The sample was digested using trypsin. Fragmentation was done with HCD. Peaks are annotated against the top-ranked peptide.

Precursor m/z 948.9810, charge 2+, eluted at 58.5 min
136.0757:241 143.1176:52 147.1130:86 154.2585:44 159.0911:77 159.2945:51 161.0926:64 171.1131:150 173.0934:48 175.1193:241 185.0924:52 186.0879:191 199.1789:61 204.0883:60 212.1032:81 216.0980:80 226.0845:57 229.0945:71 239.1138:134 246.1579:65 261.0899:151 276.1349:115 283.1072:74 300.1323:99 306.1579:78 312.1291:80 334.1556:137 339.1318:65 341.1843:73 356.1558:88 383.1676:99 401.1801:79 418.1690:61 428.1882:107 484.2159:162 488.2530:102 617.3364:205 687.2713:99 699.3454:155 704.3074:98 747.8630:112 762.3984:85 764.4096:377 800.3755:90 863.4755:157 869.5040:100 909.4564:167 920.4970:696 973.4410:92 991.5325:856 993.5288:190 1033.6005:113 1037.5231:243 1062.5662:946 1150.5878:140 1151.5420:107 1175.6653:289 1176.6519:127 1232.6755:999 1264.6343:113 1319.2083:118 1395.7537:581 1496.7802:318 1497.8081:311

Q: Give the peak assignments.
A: imm Y = 136.0757, internal-GL-CO = 143.1176, internal-GL = 171.1131, y1 = 175.1193, b2 = 186.0879, internal-NT = 216.0980, internal-NN = 229.0945, y2 = 246.1579, b3-NH3 = 283.1072, b3 = 300.1323, b4-H2O = 383.1676, b4 = 401.1801, b5-H2O = 484.2159, y6 = 617.3364, b7-H2O = 704.3074, y7 = 764.4096, y8 = 863.4755, y9 = 920.4970, y10 = 991.5325, y11 = 1062.5662, y12 = 1175.6653, y13 = 1232.6755, y14 = 1395.7537, y15 = 1496.7802

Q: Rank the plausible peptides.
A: ANNTTYGLAAGVFSGNLAR, confident

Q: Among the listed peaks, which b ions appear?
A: b2, b3 and b4.

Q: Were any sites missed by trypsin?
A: No missed cleavages.